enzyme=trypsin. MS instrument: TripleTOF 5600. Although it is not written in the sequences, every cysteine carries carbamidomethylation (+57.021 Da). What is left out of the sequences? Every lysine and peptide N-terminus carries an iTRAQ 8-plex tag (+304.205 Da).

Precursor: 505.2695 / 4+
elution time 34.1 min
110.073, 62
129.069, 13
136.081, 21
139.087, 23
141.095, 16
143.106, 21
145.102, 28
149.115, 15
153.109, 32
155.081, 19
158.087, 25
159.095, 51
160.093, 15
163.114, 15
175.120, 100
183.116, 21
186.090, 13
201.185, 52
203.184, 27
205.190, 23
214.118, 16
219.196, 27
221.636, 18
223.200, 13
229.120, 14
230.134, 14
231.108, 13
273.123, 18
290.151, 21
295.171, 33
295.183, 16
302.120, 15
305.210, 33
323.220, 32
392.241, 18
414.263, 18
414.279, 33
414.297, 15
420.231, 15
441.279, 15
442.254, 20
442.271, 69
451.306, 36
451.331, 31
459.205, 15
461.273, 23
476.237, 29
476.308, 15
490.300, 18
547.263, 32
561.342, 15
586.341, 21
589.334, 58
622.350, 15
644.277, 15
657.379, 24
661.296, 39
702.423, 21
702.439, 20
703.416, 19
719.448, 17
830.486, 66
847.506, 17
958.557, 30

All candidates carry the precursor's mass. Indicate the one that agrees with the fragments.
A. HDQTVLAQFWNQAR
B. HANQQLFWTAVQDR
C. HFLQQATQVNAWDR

C, namely HFLQQATQVNAWDR.

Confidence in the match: 0.99
Fragment matches: H immonium 110.073, y1 175.120, b1++ 221.636, y2-NH3 273.123, y2 290.151, b2++ 295.171, whole tag 305.210, a1 414.279, b1 442.271, y3-NH3 459.205, y4 547.263, a2 561.342, b2 589.334, y5-NH3 644.277, y5 661.296, b3 702.423, b4 830.486, b5 958.557